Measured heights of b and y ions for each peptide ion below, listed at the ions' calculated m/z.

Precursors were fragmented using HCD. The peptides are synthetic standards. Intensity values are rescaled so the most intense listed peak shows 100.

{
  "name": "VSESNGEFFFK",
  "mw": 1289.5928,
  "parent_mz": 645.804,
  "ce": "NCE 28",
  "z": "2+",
  "peaks": [[147.113,23,"y1"],[187.108,45,"b2"],[294.181,37,"y2"],[316.150,5,"b3"],[403.182,5,"b4"],[441.250,26,"y3"],[444.716,2,"y7 2+"],[488.232,3,"y8 2+"],[517.225,4,"b5"],[552.753,4,"y9 2+"],[588.318,36,"y4"],[596.269,7,"y10 2+"],[717.361,11,"y5"],[774.382,46,"y6"],[888.425,46,"y7"],[975.457,100,"y8"],[1104.500,68,"y9"],[1191.532,84,"y10"]]
}

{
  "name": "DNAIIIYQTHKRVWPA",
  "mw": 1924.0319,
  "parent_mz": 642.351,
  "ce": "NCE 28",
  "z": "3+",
  "peaks": [[187.108,8,"y2"],[230.077,36,"b2"],[301.114,40,"b3"],[373.187,3,"y3"],[414.198,9,"b4"],[497.783,1,"y8 2+"],[527.282,2,"b5"],[561.812,3,"y9 2+"],[628.357,2,"y5"],[640.366,1,"b6"],[643.344,18,"y10 2+"],[699.886,36,"y11 2+"],[756.428,100,"y12 2+"],[812.970,36,"y13 2+"],[848.488,22,"y14 2+"],[893.510,2,"y7"],[994.558,2,"y8"],[1122.617,1,"y9"],[1285.680,2,"y10"],[1398.764,1,"y11"]]
}

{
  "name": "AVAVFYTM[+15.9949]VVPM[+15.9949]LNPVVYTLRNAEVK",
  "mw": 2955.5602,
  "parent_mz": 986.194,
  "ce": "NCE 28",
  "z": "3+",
  "peaks": [[147.113,2,"y1"],[171.113,11,"b2"],[242.150,39,"b3"],[246.181,5,"y2"],[341.218,21,"b4"],[446.261,1,"y4"],[488.287,9,"b5"],[547.304,2,"y9 2+"],[651.350,5,"b6"],[694.898,3,"y12 2+"],[716.405,1,"y6"],[751.920,2,"y13 2+"],[752.398,5,"b7"],[808.462,3,"y14 2+"],[899.433,7,"b8"],[930.506,100,"y16 2+"],[980.040,29,"y17 2+"],[998.502,8,"b9"],[1029.574,15,"y18 2+"],[1093.600,5,"y9"],[1103.092,11,"y19 2+"],[1153.616,22,"y20 2+"],[1192.668,3,"y10"],[1235.148,16,"y21 2+"],[1308.682,14,"y22 2+"],[1388.790,7,"y12"],[1502.833,2,"y13"],[1860.005,5,"y16"]]
}

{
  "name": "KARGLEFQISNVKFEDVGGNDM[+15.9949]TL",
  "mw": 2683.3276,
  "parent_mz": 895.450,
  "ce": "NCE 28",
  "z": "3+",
  "peaks": [[132.102,9,"y1"],[233.150,53,"y2"],[380.185,13,"y3"],[465.761,40,"b8 2+"],[522.303,34,"b9 2+"],[526.346,9,"b5"],[565.819,14,"b10 2+"],[622.841,33,"b11 2+"],[655.389,17,"b6"],[672.375,54,"b12 2+"],[723.298,20,"y7"],[736.423,31,"b13 2+"],[802.457,22,"b7"],[809.957,28,"b14 2+"],[874.478,70,"b15 2+"],[930.516,26,"b8"],[931.992,60,"b16 2+"],[981.526,100,"b17 2+"],[1010.037,28,"b18 2+"],[1038.547,30,"b19 2+"],[1043.600,14,"b9"],[1095.569,41,"b20 2+"],[1153.082,60,"b21 2+"],[1226.600,18,"b22 2+"],[1343.743,15,"b12"]]
}

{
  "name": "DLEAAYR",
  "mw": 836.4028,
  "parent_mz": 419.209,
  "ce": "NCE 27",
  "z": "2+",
  "peaks": [[175.119,8,"y1"],[229.118,25,"b2"],[240.632,1,"y4 2+"],[338.182,7,"y2"],[358.161,5,"b3"],[361.695,1,"y6 2+"],[409.219,16,"y3"],[429.198,1,"b4"],[480.257,56,"y4"],[609.299,100,"y5"],[722.383,1,"y6"]]
}

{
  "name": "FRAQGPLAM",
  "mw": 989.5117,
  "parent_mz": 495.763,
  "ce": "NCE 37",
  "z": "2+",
  "peaks": [[150.058,100,"y1"],[221.095,33,"y2"],[304.177,7,"b2"],[329.177,10,"b6 2+"],[375.214,6,"b3"],[421.238,2,"b8 2+"],[503.272,11,"b4"],[560.294,79,"b5"],[657.347,9,"b6"],[770.431,57,"b7"],[841.468,26,"b8"]]
}

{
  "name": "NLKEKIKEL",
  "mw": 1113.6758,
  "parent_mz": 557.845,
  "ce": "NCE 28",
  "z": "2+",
  "peaks": [[132.102,5,"y1"],[228.134,31,"b2"],[261.145,12,"y2"],[356.229,9,"b3"],[389.239,29,"y3"],[427.777,39,"b7 2+"],[444.282,49,"y7 2+"],[485.272,14,"b4"],[492.298,100,"b8 2+"],[500.824,28,"y8 2+"],[502.324,7,"y4"],[613.367,12,"b5"],[630.419,18,"y5"],[726.451,35,"b6"],[759.461,55,"y6"],[854.546,22,"b7"],[887.556,100,"y7"]]
}

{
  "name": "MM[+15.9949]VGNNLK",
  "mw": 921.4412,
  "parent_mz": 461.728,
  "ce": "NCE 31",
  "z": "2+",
  "peaks": [[147.113,17,"y1"],[260.197,7,"y2"],[279.083,37,"b2"],[374.240,7,"y3"],[378.152,4,"b3"],[396.208,6,"y7 2+"],[488.283,6,"y4"],[545.304,64,"y5"],[549.216,1,"b5"],[644.373,100,"y6"],[663.259,2,"b6"],[791.408,26,"y7"]]
}

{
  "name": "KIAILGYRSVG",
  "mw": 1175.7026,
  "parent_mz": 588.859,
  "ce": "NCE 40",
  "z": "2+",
  "peaks": [[242.186,6,"b2"],[313.223,6,"b3"],[418.241,4,"y4"],[426.307,2,"b4"],[581.304,4,"y5"],[638.326,36,"y6"],[751.410,49,"y7"],[864.494,22,"y8"],[935.531,100,"y9"],[1048.615,28,"y10"]]
}

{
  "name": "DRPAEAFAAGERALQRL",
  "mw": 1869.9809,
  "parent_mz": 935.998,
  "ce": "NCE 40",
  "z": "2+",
  "peaks": [[132.102,8,"y1"],[272.135,100,"b2"],[416.262,12,"y3"],[529.346,15,"y4"],[569.268,31,"b5"],[600.383,13,"y5"],[636.310,13,"b12 2+"],[640.305,18,"b6"],[651.867,20,"y12 2+"],[800.434,26,"y15 2+"],[870.450,69,"b16 2+"],[878.484,80,"y16 2+"],[929.448,17,"b9"],[1115.512,24,"b11"],[1599.860,22,"y15"]]
}

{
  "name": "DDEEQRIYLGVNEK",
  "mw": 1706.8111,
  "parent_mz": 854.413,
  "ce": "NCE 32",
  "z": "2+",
  "peaks": [[147.113,57,"y1"],[231.061,16,"b2"],[276.155,47,"y2"],[360.104,15,"b3"],[390.198,100,"y3"],[489.146,8,"b4"],[489.267,16,"y4"],[525.230,2,"b8 2+"],[546.288,82,"y5"],[581.772,2,"b9 2+"],[617.205,2,"b5"],[659.372,35,"y6"],[674.865,18,"y11 2+"],[739.386,81,"y12 2+"],[773.306,34,"b6"],[781.360,8,"b13 2+"],[796.899,54,"y13 2+"],[822.436,30,"y7"],[886.390,35,"b7"],[935.520,13,"y8"],[1049.453,56,"b8"],[1091.621,8,"y9"],[1162.537,72,"b9"],[1219.559,72,"b10"],[1318.627,78,"b11"],[1432.670,35,"b12"],[1561.713,18,"b13"]]
}